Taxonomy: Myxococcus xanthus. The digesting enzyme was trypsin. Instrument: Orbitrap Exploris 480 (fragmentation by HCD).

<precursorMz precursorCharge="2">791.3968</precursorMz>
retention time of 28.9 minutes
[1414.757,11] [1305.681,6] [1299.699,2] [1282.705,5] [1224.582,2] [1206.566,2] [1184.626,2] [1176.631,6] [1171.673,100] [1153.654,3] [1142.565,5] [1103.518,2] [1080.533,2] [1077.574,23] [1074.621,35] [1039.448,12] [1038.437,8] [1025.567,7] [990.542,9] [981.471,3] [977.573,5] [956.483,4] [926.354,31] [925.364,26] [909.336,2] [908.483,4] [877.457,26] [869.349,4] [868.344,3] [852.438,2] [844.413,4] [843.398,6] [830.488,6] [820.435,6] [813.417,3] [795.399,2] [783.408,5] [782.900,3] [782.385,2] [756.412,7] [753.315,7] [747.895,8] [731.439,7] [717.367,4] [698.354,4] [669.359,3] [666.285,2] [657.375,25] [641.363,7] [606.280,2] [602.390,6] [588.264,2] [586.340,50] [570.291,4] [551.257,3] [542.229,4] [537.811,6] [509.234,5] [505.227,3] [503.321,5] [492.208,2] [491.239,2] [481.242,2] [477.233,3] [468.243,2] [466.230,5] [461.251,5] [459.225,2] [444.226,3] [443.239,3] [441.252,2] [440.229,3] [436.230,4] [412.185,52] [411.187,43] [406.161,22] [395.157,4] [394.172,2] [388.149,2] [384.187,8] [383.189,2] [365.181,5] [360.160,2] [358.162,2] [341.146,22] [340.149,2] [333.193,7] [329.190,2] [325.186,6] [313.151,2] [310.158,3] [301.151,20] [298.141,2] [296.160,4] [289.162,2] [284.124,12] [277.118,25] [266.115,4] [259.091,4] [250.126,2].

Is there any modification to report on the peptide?
Modifications to report: none.

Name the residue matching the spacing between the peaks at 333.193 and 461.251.
The gap is 128.058, which matches glutamine (Q), residue mass 128.059.

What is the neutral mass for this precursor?
It comes to 1580.779 Da, via (m/z − 1.00728) × 2.

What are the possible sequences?
FEEVSLGYPVQWK 90%

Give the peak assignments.
333.193 (y(2)); 461.251 (y(3)); 657.375 (y(5)); 820.435 (y(6)); 877.457 (y(7)); 990.542 (y(8)); 1077.574 (y(9)); 1176.631 (y(10)); 1305.681 (y(11)); 277.118 (b(2)); 406.161 (b(3)); 505.227 (b(4)); 443.239 (y(3)-H2O); 444.226 (y(3)-NH3); 388.149 (b(3)-H2O); 477.233 (a(4)); 325.186 (internal PVQ); 340.149 (internal EEV-H2O); 358.162 (internal EEV)

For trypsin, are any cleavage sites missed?
No missed sites.

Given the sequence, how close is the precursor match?
The theoretical m/z is 791.4010, which gives an error of -5.3 ppm.

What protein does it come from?
Putative phosphoesterase (Q8VQC7), residues 244 to 256 (not unique: other genes encoding it, 1).

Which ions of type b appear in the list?
b2, b3 and b4.